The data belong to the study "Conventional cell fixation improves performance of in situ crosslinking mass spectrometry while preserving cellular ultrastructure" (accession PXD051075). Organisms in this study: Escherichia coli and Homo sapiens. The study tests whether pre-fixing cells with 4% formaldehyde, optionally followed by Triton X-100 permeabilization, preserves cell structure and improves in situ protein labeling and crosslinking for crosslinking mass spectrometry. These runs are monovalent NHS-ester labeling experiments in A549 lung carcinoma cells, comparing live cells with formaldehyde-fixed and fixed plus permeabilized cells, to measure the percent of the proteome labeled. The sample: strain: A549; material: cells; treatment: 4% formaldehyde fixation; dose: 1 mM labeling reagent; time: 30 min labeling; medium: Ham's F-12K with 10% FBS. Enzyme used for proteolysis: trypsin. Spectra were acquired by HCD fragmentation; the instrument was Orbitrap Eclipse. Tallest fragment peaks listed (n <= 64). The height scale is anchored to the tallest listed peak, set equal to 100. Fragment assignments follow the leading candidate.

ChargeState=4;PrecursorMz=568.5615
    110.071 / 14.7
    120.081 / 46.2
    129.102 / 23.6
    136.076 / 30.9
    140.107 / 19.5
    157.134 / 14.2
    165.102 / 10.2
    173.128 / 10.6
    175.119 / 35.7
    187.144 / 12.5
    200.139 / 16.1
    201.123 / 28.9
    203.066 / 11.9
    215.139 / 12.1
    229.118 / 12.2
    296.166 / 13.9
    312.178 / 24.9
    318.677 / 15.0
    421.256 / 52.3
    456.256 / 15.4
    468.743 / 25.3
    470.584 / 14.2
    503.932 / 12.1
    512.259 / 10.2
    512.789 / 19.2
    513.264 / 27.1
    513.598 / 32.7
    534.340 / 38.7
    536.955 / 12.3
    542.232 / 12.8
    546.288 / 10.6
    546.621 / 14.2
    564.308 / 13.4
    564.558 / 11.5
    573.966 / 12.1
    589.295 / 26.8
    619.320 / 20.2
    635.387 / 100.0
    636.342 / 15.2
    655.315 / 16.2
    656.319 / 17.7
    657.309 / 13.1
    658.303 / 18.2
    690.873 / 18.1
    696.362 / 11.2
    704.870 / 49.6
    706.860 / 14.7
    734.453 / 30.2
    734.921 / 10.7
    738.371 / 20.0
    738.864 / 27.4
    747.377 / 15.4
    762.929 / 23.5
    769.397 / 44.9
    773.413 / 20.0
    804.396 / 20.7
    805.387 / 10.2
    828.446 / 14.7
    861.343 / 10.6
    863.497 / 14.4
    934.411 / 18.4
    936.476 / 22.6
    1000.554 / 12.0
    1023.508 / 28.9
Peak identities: Imm-H = 110.071; Imm-F = 120.081; Imm-Y = 136.076; a(2) = 157.134; int(VT-28) = 173.128; y(1) = 175.119; int(TI-28) = 187.144; int(VT) = 201.123; int(TI) = 215.139; int(EV) = 229.118; y(3) = 421.256; b(4) = 456.256; b(13)(3+) = 513.264; b(13)(3+)+i = 513.598; y(4) = 534.340; b(14)(3+) = 546.288; b(14)(3+)+i = 546.621; parent-17(4+) = 564.308; parent-17(4+)+i = 564.558; b(5) = 619.320; y(5) = 635.387; b(11)(2+) = 636.342; b(12)(2+) = 704.870; y(6) = 734.453; b(6) = 747.377; y(13)(2+) = 762.929; b(13)(2+) = 769.397; b(7) = 804.396; y(7) = 863.497; y(8) = 1000.554
Best hit: AIRDYQGPLKEHEVTIFVR (confident, 99%)
PTMs: none
Elemental formula: C103H163N29O29
Precursor error: -0.1 ppm
Matched intensity: 58%
Bonds covered: 11 of 18
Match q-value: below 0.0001
Protein match: ATP-citrate synthase (ACLY, P53396)
Position in protein: 360-378
Taxon: Homo sapiens